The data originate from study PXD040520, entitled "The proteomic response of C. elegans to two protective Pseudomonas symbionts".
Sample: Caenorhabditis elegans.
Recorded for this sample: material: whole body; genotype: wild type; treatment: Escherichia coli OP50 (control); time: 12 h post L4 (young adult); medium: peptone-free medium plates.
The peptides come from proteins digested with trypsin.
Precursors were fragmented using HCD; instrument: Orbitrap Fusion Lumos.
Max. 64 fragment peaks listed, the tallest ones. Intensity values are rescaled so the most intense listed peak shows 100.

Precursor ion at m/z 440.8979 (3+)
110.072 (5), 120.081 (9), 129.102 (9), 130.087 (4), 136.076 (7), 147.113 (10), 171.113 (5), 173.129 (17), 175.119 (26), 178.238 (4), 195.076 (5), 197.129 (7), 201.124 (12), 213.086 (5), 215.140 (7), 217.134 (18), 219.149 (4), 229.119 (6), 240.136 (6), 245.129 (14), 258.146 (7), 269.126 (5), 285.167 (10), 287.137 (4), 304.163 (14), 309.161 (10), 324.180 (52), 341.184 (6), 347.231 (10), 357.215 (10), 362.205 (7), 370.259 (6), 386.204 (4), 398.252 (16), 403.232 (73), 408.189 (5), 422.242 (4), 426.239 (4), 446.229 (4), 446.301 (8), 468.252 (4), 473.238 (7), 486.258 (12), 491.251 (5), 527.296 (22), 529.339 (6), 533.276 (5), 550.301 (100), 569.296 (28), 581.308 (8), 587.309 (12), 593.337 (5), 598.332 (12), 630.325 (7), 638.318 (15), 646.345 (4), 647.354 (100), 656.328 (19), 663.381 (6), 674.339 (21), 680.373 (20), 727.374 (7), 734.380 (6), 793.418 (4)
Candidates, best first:
  KEVETSPFVER (prob. 99%)
PTMs: none; Elemental formula: C58H93N15O20; Mass error: -0.2 ppm; Bond coverage: 9 of 10; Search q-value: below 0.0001; From protein: Endoplasmin homolog (enpl-1, Q22235); Residues: 524-534; Species: Caenorhabditis elegans; Measured neutral mass: 1319.672 Da; Stretches of unproven order: K1-E2
Ion assignments:
120.081 immonium F
175.119 y1
201.124 internal EV-CO
217.134 internal PF-CO
229.119 internal EV
240.136 b2-H2O
245.129 internal PF
258.146 b2
287.137 y2-NH3
304.163 y2
324.180 y5^2
357.215 b3
386.204 b7^2
403.232 y3
468.252 b4-H2O
473.238 internal PFVE
486.258 b4
533.276 y4-NH3
550.301 y4
569.296 b5-H2O
587.309 b5
630.325 y5-NH3
646.345 a6
647.354 y5
656.328 b6-H2O
674.339 b6
734.380 y6